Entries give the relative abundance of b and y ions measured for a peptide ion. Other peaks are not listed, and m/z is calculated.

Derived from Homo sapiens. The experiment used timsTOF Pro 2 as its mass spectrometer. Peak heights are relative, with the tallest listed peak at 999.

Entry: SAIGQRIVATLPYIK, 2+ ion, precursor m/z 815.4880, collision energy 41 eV
260.20	692	y2
520.31	738	y4
633.40	669	y5
726.43	338	b7
734.44	676	y6
805.48	300	y7
825.49	753	b8
896.53	530	b9
997.58	246	b10
1017.63	715	y9
1110.66	999	b11
1370.78	561	b13
1483.86	261	b14

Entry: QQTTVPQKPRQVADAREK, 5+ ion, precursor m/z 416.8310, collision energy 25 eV
358.17	908	b3
503.29	743	y4
558.29	687	b5
585.32	999	y10++
618.32	585	y5
649.37	176	y11++
689.36	278	y6
696.39	636	b12++
713.40	607	y12++
761.93	431	y13++
788.43	528	y7
916.48	335	y8
976.54	426	y17++

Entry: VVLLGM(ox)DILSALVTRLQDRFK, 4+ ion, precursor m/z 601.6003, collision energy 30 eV
312.23	445	b3
532.30	414	y8++
581.84	654	y9++
629.37	423	b6
638.38	541	y10++
673.90	436	y11++
717.41	401	y12++
744.40	650	b7
773.96	611	y13++
857.48	567	b8
888.01	214	y15++
990.04	999	y17++

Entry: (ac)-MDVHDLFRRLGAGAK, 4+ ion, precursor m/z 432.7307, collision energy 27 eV
275.17	741	y3
516.31	830	y6
544.84	628	y10++
602.35	717	y11++
670.88	999	y12++
672.42	540	y7
777.93	330	y14++

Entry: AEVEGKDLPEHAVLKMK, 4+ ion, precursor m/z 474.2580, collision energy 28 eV
278.15	809	y2
345.22	558	y6++
406.25	625	y3
413.75	876	y7++
429.20	692	b4
519.33	469	y4
526.80	999	y9++
614.31	435	b6
618.40	346	y5
640.86	346	y11++
688.35	519	b13++
689.44	246	y6
733.41	569	y13++
797.93	960	y14++
826.50	508	y7
955.54	391	y8
1052.59	352	y9

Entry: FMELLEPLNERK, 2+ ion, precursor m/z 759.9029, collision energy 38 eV
279.12	407	b2
303.21	70	y2
408.16	231	b3
432.26	424	y3
521.24	253	b4
546.30	77	y4
634.33	195	b5
659.38	289	y5
756.44	999	y6
763.37	169	b6
885.48	484	y7
998.56	202	y8
1111.65	433	y9
1240.69	270	y10
1372.69	180	b11

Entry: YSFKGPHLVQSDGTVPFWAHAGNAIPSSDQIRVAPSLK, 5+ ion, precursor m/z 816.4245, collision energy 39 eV
251.10	255	b2
292.15	572	b5++
409.20	970	b7++
465.75	624	b8++
506.32	543	y9++
515.28	812	b9++
526.27	312	b4
579.31	562	b10++
583.29	351	b5
607.35	451	y11++
622.82	557	b11++
650.86	812	y12++
680.34	658	b12++
680.34	394	b6
699.39	999	y13++
755.93	428	y14++
759.37	432	b14++
770.49	461	y7
808.91	735	b15++
817.40	629	b7
876.98	562	y17++
912.50	562	y18++
930.48	437	b8
930.97	303	b17++
981.03	384	y19++
1016.55	591	y20++
1029.55	274	b9
1231.65	744	y23++
1284.62	211	b24++
1359.67	159	b12
1397.77	327	y13
1416.69	230	b13